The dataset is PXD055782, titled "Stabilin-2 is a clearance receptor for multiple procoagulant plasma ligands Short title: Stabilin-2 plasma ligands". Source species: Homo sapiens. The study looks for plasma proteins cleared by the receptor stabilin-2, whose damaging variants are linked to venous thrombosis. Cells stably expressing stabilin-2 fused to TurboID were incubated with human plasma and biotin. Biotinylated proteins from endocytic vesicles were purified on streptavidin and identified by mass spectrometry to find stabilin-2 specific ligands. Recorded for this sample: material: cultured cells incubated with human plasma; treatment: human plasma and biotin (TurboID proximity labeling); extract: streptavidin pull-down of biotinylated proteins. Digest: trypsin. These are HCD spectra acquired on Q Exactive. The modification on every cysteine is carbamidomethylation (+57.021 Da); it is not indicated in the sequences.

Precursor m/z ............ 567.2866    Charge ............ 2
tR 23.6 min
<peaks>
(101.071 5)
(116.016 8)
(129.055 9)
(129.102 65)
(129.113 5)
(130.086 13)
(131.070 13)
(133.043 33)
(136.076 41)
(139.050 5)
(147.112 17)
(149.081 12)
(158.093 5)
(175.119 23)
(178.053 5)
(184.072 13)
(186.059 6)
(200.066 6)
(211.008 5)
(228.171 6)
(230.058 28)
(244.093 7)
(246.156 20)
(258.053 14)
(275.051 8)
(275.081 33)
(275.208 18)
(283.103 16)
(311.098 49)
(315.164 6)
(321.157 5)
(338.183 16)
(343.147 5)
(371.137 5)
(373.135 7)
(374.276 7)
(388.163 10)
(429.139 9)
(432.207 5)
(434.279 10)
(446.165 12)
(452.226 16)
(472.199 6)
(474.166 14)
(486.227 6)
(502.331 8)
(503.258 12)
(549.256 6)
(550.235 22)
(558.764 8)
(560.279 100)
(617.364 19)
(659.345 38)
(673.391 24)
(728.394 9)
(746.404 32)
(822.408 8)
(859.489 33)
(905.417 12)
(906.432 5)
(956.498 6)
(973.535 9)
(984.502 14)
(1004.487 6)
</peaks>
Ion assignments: [(147.112, "y1"), (275.208, "y2"), (374.276, "y3"), (502.331, "y4"), (617.364, "y5"), (746.404, "y6"), (859.489, "y7"), (973.535, "y8"), (275.081, "b2"), (388.163, "b3"), (129.102, "y1-H2O"), (130.086, "y1-NH3"), (728.394, "y6-H2O"), (956.498, "y8-NH3"), (258.053, "b2-NH3"), (371.137, "b3-NH3"), (133.043, "a1"), (558.764, "prec-NH3++"), (373.135, "int(EDQ)"), (101.071, "Q immonium")]
Assignment: CNLEDQVKK
Certainty: 99%
Close rivals: none
Modified residues: only the fixed ones
Precursor mass error: +3.5 ppm
Matched intensity: 35%
Backbone bonds with an ion: 8 of 8
From protein: Transport and Golgi organization protein 1 homolog (MIA3, Q5JRA6)
Protein's organism: Homo sapiens
Order not fixed by the main ion series: none